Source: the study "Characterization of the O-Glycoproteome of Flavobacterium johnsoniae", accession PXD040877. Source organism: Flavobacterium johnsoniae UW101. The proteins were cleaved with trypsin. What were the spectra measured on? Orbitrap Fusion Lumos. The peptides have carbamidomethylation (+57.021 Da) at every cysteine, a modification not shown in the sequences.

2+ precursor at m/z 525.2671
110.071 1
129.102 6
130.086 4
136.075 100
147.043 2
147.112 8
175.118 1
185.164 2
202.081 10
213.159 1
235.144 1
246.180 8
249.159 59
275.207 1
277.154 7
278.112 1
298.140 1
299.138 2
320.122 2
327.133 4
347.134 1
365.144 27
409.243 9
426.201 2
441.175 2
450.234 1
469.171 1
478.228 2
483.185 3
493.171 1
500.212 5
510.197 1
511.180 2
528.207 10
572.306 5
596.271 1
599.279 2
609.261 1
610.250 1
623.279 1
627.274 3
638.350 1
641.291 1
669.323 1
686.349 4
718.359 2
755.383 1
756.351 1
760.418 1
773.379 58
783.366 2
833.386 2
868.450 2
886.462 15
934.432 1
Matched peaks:
y1 +K: 147.112
y2 +V: 246.180
y3 +Y: 409.243
y4 +Y: 572.306
y5 +N: 686.349
y6 +S: 773.379
y7 +L: 886.462
b2 +YL: 277.154
b4 +SN: 478.228
b5 +Y: 641.291
y1-H2O: 129.102
y1-NH3: 130.086
y5-NH3: 669.323
y6-NH3: 756.351
y7-H2O: 868.450
b5-H2O: 623.279
a2: 249.159
a4: 450.234
int SN: 202.081
int NY: 278.112
int YY-CO: 299.138
int YY: 327.133
int SNY-H2O: 347.134
int SNY: 365.144
int YYV: 426.201
int NYY: 441.175
int SNYY: 528.207
Imm-Y: 136.075
First choice: YLSNYYVK, 0.99
Modified residues: none; Explained intensity: 89%; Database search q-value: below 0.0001; Protein: SusC-like TonB-dependent receptor (Fjoh_1405, A5FK31); Location: 915-922; Protein's organism: Flavobacterium johnsoniae; Precursor neutral mass: 1048.520 Da; Residues whose order the peaks leave open: none